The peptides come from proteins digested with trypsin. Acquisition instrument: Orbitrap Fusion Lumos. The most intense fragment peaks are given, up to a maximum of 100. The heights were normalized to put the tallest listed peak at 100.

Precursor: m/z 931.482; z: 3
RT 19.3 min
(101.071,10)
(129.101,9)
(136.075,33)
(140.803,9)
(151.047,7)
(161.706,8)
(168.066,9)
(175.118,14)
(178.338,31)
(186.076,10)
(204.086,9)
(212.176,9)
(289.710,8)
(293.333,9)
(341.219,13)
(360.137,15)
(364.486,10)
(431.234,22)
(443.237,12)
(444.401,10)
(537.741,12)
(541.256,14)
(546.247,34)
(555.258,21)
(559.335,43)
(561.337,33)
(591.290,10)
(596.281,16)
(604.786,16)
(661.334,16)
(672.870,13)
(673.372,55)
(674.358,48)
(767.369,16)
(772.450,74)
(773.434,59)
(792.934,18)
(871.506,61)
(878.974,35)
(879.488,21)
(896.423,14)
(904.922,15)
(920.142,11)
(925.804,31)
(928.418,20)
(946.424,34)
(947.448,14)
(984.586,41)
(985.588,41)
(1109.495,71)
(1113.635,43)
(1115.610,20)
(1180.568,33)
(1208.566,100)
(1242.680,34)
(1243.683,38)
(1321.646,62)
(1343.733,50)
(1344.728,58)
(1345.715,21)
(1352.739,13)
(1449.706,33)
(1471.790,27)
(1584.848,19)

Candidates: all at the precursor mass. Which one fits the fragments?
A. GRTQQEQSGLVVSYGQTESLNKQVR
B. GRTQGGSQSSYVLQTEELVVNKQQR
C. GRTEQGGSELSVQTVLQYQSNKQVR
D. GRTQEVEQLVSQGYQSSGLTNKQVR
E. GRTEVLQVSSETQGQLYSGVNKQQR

The peptide is GRTQGGSQSSYVLQTEELVVNKQQR (B).

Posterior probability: 0.99
Annotated peaks:
| m/z | ion |
|---|---|
| 101.07 | imm. Q |
| 136.08 | imm. Y |
| 175.12 | y1 |
| 341.22 | internal VLQ |
| 360.14 | internal TEE |
| 431.23 | y3 |
| 443.24 | b4 |
| 546.25 | b11-H2O 2+ |
| 555.26 | b11 2+ |
| 559.34 | y4 |
| 596.28 | b12-NH3 2+ |
| 604.79 | b12 2+ |
| 661.33 | b13 2+ |
| 673.37 | y5 |
| 767.37 | b15-NH3 2+ |
| 772.45 | y6 |
| 792.93 | y13 2+ |
| 871.51 | y7 |
| 896.42 | b17-NH3 2+ |
| 904.92 | b17 2+ |
| 925.80 | precursor-NH3 3+ |
| 928.42 | b10-H2O |
| 946.42 | b10 |
| 984.59 | y8 |
| 985.59 | y8 M+1 |
| 1109.50 | b11 |
| 1113.64 | y9 |
| 1180.57 | a12 |
| 1208.57 | b12 |
| 1242.68 | y10 |
| 1243.68 | y10 M+1 |
| 1321.65 | b13 |
| 1343.73 | y11 |
| 1344.73 | y11 M+1 |
| 1449.71 | b14 |
| 1471.79 | y12 |
| 1584.85 | y13 |